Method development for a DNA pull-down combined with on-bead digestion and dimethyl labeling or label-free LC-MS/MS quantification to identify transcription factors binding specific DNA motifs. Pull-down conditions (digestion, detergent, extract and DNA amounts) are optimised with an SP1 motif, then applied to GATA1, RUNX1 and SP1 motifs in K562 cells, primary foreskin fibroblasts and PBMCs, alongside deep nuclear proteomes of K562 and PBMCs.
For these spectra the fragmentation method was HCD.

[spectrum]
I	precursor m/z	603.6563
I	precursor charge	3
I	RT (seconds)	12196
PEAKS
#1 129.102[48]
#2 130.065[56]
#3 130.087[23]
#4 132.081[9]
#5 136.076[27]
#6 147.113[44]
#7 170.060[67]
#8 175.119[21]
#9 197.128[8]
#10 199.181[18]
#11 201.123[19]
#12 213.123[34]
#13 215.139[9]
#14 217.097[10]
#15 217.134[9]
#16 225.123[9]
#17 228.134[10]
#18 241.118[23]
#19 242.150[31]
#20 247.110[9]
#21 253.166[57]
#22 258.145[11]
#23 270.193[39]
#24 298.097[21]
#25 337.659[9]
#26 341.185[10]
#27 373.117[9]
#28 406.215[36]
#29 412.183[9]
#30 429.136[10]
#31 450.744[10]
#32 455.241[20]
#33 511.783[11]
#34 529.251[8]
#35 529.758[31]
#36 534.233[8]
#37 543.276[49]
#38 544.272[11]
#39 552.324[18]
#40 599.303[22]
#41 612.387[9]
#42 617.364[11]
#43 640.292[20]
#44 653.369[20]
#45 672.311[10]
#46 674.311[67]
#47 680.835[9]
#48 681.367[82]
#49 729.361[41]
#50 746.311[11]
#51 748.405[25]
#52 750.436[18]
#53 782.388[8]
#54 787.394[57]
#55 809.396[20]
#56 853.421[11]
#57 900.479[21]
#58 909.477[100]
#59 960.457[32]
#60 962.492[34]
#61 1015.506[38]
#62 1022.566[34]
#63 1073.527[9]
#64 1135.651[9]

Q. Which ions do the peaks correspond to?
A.
ion	m/z
y1-18	129.102
y1-17	130.087
y1	147.113
b3-18^2	175.119
b2-17	253.166
b2	270.193
int HC[Carbamidomethyl]	298.097
y5^2	337.659
b6^2	341.185
y3	406.215
int PGQE	412.183
int MHC[Carbamidomethyl]	429.136
y7^2	450.744
b8^2	455.241
b9^2	511.783
y4	543.276
b5	552.324
int PGQEID	640.292
a6	653.369
y5	674.311
b6	681.367
b13^2	782.388
y6	787.394
y7	900.479
b8	909.477
y8	1015.506
b9	1022.566
b10	1135.651

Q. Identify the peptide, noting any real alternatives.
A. LRPGQEIDLLMHC[Carbamidomethyl]VK 99%